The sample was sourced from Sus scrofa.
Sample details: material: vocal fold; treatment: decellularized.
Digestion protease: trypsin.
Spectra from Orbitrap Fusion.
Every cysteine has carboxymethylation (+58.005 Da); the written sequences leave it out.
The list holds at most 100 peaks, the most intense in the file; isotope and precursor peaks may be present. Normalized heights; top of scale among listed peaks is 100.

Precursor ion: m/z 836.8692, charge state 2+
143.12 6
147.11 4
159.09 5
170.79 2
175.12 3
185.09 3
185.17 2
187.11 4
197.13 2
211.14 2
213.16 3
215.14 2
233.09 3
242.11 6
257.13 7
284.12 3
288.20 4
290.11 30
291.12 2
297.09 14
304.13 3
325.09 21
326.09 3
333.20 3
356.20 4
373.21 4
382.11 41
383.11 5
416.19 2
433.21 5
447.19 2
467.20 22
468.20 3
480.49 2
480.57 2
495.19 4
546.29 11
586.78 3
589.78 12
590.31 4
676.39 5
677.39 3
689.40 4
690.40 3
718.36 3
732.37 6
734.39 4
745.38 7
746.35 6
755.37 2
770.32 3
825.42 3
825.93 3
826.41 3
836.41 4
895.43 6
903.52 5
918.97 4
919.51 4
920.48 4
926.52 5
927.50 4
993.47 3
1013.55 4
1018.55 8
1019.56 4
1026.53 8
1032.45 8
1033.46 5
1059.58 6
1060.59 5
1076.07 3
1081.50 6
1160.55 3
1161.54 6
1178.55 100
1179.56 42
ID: YCGIPGEYWLGNDK [high]
PTMs: only the fixed ones; Elemental formula: C76H105N17O24S; Theoretical neutral mass: 1671.7239 Da; Explained intensity: 58%; Precursor neutral mass: 1671.724 Da; Order not fixed by the main ion series: Y1-C2, G6-E7, G11-D13
Peaks accounted for: 1178.55: y10 | 1179.56: y10 iso1 | 382.11: b3 | 467.20: a4 | 325.09: b2 | 297.09: a2 | 589.78: y10++ | 546.29: y5 | 746.35: PGEYWL internal | 732.37: y6 | 1161.54: y10-NH3 | 895.43: y7 | 1081.50: y9 | 159.09: immonium W | 433.21: y4 | 383.11: b3 iso1 | 495.19: b4 | 147.11: y1 | 284.12: PGE internal | 1160.55: y10-H2O | 326.09: b2 iso1 | 447.19: PGEY internal | 211.14: IP internal